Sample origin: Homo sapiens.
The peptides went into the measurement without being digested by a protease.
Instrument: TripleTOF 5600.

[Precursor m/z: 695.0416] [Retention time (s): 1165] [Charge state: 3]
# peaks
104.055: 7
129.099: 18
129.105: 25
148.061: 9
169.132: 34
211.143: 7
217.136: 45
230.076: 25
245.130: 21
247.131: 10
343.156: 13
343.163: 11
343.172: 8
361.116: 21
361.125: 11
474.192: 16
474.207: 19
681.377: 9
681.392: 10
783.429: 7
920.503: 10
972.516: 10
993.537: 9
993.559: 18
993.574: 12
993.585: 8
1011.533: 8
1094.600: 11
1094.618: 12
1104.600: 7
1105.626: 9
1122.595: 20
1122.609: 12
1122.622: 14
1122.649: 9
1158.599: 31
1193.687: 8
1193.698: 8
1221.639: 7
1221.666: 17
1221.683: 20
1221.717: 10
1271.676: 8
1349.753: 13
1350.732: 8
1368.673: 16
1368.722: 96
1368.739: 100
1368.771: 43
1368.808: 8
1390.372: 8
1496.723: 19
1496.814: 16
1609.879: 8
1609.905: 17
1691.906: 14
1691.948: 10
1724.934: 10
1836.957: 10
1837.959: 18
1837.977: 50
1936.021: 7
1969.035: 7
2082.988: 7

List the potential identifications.
LMNDIKPIWQRPSKEVE, 99%

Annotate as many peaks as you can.
148.061 is y1; 247.131 is y2; 972.516 is y8; 1158.599 is y9; 1271.676 is y10; 1368.722 is y11; 1496.814 is y12; 1609.905 is y13; 1724.934 is y14; 245.130 is b2; 474.207 is b4; 1836.957 is b15; 1936.021 is b16; 1350.732 is y11-18; 1094.600 is b9-17; 1221.639 is b10-18; 217.136 is a2; 343.163 is internal NDI; 361.116 is internal MND; 681.377 is internal PIWQR; 104.055 is imm(M); 1837.959 is b15 isotope

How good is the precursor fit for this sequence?
The error is +4.7 ppm, given a calculated m/z of 695.0383.